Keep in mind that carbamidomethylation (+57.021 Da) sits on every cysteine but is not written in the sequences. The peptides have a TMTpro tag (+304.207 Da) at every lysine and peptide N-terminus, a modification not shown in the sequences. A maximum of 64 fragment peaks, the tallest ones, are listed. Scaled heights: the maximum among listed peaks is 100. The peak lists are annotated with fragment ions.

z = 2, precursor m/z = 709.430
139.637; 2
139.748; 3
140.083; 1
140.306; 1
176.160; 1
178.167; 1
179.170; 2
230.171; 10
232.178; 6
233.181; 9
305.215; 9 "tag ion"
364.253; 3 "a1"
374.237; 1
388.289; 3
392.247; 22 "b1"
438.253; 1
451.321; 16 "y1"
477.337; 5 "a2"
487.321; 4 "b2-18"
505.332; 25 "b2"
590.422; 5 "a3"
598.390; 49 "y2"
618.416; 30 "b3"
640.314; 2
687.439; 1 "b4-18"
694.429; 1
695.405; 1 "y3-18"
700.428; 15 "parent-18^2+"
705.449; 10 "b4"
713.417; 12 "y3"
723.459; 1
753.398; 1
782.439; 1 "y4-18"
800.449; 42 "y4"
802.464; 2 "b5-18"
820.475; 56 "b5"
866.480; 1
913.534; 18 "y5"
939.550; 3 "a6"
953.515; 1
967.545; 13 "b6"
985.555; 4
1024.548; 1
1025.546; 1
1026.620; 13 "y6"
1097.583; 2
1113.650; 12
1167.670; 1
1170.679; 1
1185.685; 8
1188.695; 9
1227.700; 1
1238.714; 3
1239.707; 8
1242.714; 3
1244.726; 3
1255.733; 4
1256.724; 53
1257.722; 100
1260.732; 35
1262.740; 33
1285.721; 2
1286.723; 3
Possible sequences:
1. SLISDFK	99%
Calculated monoisotopic mass: 1416.8474 Da
Backbone bonds with an ion: 6 of 6
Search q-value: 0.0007
Residues whose order the peaks leave open: none

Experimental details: The biological source of the sample is Mus musculus. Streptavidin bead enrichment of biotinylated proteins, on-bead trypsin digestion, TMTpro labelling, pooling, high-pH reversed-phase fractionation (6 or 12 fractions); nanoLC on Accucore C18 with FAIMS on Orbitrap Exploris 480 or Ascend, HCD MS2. Experimental condition: extract: streptavidin-enriched biotinylated proteins; fraction: fraction 9. Protease for the digest: trypsin. Spectra were acquired by HCD fragmentation.